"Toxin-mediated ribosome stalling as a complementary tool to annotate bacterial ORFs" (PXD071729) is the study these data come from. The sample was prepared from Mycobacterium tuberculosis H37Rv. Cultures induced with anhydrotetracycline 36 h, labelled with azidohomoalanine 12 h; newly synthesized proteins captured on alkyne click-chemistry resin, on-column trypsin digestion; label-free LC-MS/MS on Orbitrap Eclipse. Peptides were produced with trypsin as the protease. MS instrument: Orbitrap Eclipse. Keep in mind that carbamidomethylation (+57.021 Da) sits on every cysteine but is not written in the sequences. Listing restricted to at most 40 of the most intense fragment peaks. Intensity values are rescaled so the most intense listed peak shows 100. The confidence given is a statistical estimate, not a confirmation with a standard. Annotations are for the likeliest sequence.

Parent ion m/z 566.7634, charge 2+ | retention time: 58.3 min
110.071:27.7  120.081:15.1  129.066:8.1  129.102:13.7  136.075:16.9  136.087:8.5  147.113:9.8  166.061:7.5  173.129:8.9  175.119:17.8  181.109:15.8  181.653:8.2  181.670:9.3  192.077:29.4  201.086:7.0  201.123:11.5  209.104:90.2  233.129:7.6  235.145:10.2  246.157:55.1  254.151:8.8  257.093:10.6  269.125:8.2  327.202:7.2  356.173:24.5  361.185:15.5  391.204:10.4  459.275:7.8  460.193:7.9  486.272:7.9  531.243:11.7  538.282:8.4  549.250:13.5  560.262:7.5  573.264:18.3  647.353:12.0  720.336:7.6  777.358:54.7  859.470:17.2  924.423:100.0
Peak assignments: y1 175.119 | y2 246.157 | y3 361.185 | y5 573.264 | y6 720.336 | y7 777.358 | y8 924.423 | y9++ 531.243 | b2 209.104 | b3 356.173 | b5 560.262 | a2 181.109 | imm H 110.071 | imm F 120.081
Proposed sequence: AHFGFPDDAR - 99%
Elemental formula: C51H69N15O15; Theoretical neutral mass: 1131.5098 Da; Precursor mass error: +2.2 ppm; Share of listed intensity explained: 63%; Backbone bonds with an ion: 8 of 9; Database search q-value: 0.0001; Order not fixed by the main ion series: P6-D7